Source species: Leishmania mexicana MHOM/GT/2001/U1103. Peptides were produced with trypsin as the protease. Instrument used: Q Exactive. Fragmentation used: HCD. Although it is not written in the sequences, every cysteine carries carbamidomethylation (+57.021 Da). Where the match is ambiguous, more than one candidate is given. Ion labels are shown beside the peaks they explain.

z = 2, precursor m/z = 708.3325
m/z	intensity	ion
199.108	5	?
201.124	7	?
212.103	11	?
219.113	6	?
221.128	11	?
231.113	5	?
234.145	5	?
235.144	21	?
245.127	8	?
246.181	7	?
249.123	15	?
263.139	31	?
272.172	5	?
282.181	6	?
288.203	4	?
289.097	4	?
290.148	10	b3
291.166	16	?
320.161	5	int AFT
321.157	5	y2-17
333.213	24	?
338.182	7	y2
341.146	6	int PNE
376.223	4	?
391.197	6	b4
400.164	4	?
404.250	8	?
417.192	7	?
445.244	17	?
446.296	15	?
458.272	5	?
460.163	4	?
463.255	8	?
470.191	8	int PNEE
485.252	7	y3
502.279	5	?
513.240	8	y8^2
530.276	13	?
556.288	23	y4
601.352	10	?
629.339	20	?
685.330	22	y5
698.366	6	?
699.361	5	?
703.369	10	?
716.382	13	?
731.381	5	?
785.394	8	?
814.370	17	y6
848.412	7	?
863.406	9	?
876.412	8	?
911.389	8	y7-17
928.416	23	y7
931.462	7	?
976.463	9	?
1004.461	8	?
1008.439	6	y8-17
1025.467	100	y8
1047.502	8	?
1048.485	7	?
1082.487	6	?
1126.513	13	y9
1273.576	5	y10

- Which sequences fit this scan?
  AAFTPNEEAFYR
P(correct): 0.99
Not ruled out: none

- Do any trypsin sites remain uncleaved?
  Missed cleavages: none.